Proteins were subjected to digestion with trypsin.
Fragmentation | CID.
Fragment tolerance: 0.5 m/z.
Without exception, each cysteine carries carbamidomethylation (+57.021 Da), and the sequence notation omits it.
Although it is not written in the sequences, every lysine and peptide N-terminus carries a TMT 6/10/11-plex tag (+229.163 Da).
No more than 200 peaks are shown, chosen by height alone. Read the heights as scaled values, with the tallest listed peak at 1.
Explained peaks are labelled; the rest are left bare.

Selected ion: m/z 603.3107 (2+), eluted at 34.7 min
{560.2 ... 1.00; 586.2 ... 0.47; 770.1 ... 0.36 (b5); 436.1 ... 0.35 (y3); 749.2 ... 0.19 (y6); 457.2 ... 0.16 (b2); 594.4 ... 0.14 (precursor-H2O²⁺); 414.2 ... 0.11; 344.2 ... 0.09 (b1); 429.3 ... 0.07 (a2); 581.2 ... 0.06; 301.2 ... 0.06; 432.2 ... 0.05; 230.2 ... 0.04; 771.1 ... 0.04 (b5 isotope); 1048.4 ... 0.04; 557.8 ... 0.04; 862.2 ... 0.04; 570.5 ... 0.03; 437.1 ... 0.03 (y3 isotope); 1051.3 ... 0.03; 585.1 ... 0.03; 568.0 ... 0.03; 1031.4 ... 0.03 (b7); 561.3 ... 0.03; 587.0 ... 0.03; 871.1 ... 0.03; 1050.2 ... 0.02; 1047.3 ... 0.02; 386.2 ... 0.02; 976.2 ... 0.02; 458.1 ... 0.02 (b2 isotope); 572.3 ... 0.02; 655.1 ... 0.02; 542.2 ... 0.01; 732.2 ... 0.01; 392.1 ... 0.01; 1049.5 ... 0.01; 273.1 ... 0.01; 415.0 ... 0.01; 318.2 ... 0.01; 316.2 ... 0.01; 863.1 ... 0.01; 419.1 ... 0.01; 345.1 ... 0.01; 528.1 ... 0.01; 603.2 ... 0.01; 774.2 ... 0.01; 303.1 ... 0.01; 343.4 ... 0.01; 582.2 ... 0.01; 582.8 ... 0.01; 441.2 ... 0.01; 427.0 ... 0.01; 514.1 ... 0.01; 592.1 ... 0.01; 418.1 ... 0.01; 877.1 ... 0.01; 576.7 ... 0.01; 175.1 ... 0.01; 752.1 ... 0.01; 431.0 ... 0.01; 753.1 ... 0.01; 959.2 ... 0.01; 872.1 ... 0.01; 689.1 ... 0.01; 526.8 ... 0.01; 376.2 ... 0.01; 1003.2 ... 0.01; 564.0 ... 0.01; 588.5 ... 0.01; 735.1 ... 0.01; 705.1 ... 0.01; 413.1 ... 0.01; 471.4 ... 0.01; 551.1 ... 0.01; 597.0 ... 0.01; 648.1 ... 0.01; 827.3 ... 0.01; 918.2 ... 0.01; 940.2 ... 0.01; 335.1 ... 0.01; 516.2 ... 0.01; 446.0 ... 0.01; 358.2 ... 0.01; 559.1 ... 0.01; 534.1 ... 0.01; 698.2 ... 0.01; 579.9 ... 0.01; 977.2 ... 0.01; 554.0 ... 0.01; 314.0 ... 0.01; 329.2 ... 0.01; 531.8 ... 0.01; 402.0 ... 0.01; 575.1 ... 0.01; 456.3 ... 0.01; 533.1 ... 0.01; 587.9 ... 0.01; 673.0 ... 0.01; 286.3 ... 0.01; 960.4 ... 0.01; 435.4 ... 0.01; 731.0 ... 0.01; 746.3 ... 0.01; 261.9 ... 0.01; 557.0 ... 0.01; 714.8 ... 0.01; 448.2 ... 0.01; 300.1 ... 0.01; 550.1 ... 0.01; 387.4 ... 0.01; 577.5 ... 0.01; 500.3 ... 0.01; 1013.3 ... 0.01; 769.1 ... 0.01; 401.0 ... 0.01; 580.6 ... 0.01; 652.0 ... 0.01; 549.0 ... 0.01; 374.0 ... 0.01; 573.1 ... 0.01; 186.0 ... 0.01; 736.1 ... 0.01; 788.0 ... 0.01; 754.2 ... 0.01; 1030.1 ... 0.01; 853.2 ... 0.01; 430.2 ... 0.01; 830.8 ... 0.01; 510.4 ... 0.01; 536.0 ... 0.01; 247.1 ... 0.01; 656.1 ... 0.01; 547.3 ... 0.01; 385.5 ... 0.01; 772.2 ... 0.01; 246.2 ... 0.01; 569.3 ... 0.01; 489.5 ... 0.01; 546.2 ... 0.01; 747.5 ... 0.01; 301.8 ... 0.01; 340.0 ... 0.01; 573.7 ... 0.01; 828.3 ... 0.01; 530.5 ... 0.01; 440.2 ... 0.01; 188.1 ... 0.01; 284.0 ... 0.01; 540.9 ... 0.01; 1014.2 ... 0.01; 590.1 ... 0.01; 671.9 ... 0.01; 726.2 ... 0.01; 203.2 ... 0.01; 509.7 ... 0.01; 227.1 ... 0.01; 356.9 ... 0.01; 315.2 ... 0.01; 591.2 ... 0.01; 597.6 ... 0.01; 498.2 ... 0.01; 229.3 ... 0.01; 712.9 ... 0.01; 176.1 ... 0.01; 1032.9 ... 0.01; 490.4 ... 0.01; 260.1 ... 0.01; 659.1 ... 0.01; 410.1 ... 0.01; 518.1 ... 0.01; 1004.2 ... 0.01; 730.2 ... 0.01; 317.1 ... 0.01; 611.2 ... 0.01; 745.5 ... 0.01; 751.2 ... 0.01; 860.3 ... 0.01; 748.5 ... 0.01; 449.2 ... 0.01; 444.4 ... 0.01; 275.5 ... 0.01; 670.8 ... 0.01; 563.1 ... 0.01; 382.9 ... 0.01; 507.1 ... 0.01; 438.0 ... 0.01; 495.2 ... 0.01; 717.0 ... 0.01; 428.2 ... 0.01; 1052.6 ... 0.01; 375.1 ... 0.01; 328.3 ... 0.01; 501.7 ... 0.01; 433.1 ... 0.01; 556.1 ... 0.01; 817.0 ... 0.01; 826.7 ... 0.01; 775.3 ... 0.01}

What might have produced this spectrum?
NIPTDTCR
Probability correct: 98%
Also possible: nothing close

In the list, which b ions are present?
b1, b2, b5 and b7.

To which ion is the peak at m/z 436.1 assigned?
The signal at m/z 436.1 corresponds to y3, namely the last 3 residues (TCR), charge 1+.

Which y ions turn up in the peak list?
y3 and y6.

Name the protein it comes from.
E3 ubiquitin-protein ligase RNF34 (Rnf34, Q99KR6), residues 131 to 138.